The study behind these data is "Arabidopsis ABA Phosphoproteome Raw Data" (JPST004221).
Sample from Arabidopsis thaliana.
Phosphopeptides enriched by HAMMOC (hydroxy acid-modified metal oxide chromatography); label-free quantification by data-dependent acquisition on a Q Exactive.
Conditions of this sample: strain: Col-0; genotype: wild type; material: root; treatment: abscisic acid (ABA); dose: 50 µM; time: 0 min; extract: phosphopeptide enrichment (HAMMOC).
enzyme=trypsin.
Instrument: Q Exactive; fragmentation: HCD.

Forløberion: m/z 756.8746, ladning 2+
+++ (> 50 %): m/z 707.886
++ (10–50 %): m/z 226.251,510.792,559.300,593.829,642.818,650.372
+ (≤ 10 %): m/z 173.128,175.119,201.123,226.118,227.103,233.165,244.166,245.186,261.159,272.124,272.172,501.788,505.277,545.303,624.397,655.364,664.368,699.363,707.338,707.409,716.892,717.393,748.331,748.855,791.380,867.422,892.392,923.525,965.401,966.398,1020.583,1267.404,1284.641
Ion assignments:
- 707.886: precursor-H3PO4++
- 510.792: y9++
- 593.829: y11-H3PO4++
- 642.818: y11++
- 650.372: y12-H3PO4++
- 699.363: y12++
- 201.123: a2
- 545.303: y10-H3PO4++
- 624.397: y5
- 272.172: y2
- 923.525: y8
- 175.119: y1
- 791.380: b8-H3PO4
- 1284.641: y11
- 1020.583: y9
Best hit: DIPS(+79.97)PPAMPVRPR
Chance of being right: 99%
Chemical formula: C63H106N19O20PS; Monoisotopic mass: 1511.7320 Da; Intensity explained: 76%; Cleavages seen: 7 of 12; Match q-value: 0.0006